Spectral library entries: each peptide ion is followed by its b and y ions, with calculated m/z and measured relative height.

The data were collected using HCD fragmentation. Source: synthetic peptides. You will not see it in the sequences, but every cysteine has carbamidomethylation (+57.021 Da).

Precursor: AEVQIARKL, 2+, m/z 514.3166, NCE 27
201.087/67 <b2>
260.197/6 <y2>
300.155/19 <b3>
364.742/13 <y6 2+>
414.277/100 <y7 2+>
416.298/9 <y3>
428.214/15 <b4>
448.769/6 <b8 2+>
478.798/17 <y8 2+>
487.335/40 <y4>
541.298/6 <b5>
600.419/41 <y5>
728.478/40 <y6>
768.436/5 <b7>
827.546/21 <y7>
896.531/1 <b8>

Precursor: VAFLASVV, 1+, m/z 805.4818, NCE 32
171.113/17 <b2>
217.155/6 <y2>
304.187/2 <y3>
318.181/100 <b3>
431.265/30 <b4>
488.308/2 <y5>
502.302/18 <b5>
589.334/11 <b6>
688.403/2 <b7>

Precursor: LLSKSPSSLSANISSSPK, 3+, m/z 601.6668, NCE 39
147.113/18 <y1>
227.175/27 <b2>
244.166/100 <y2>
314.207/6 <b3>
331.198/31 <y3>
357.213/5 <b7 2+>
418.230/21 <y4>
442.302/5 <b4>
505.262/83 <y5>
529.334/18 <b5>
618.346/30 <y6>
637.833/2 <y13 2+>
681.349/1 <y14 2+>
713.419/6 <b7>
732.389/39 <y7>
800.451/24 <b8>
803.426/28 <y8>
890.458/52 <y9>
913.535/4 <b9>
1003.542/5 <y10>
1071.604/2 <b11>
1090.574/4 <y11>
1177.606/3 <y12>
1274.659/8 <y13>
1361.691/2 <y14>

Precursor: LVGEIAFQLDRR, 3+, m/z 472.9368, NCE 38
166.114/10 <y2 2+>
175.119/54 <y1>
213.160/17 <b2>
270.181/3 <b3>
331.220/50 <y2>
344.198/5 <y5 2+>
399.224/2 <b4>
417.733/8 <y6 2+>
446.247/3 <y3>
453.251/15 <y7 2+>
509.793/31 <y8 2+>
574.315/6 <y9 2+>
602.825/100 <y10 2+>
652.359/29 <y11 2+>
687.390/3 <y5>
834.458/5 <y6>
905.495/6 <y7>
1147.622/1 <y9>

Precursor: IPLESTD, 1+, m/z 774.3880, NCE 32
211.144/100 <b2>
235.092/16 <y2>
322.124/7 <y3>
324.228/28 <b3>
451.167/12 <y4>
453.271/62 <b4>
540.303/25 <b5>
564.251/4 <y5>
641.350/5 <b6>
661.304/95 <y6>

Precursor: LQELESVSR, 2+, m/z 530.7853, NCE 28
175.119/2 <y1>
242.150/45 <b2>
262.151/5 <y2>
345.693/1 <y6 2+>
361.219/3 <y3>
371.193/16 <b3>
448.251/17 <y4>
474.243/8 <y8 2+>
484.277/2 <b4>
577.294/23 <y5>
613.319/1 <b5>
690.378/29 <y6>
819.421/100 <y7>
947.479/5 <y8>

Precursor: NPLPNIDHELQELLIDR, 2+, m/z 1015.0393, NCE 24
212.103/17 <b2>
325.187/50 <b3>
852.949/100 <y14 2+>
909.491/50 <y15 2+>
958.018/17 <y16 2+>
1704.891/33 <y14>

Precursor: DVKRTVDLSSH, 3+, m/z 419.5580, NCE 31
156.077/81 <y1>
215.103/11 <b2>
222.116/2 <y4 2+>
243.109/21 <y2>
250.153/2 <b4 2+>
300.677/3 <b5 2+>
330.141/23 <y3>
350.211/9 <b6 2+>
407.725/12 <b7 2+>
443.225/20 <y4>
457.738/19 <y8 2+>
464.267/1 <b8 2+>
507.783/3 <b9 2+>
521.786/100 <y9 2+>
551.299/2 <b10 2+>
558.252/20 <y5>
571.320/7 <y10 2+>
600.346/14 <b5>
657.320/2 <y6>
699.415/3 <b6>
758.368/2 <y7>
814.442/4 <b7>

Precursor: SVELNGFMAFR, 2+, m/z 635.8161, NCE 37
175.119/43 <y1>
187.108/100 <b2>
316.150/26 <b3>
322.187/5 <y2>
393.224/14 <y3>
524.265/15 <y4>
671.333/10 <y5>
728.355/40 <y6>
842.398/53 <y7>
955.482/29 <y8>
1084.524/38 <y9>

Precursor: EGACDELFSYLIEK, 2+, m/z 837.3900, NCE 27
147.113/15 <y1>
187.071/16 <b2>
258.108/12 <b3>
276.155/44 <y2>
389.239/42 <y3>
418.139/10 <b4>
502.324/32 <y4>
533.166/13 <b5>
662.209/8 <b6>
665.387/22 <y5>
708.839/15 <y11 2+>
744.358/3 <y12 2+>
752.419/71 <y6>
775.293/9 <b7>
899.487/100 <y7>
922.361/4 <b8>
1009.393/2 <b9>
1012.571/50 <y8>
1141.614/30 <y9>
1172.456/2 <b10>
1256.641/45 <y10>
1285.541/3 <b11>
1398.625/2 <b12>
1416.672/17 <y11>
1487.709/2 <y12>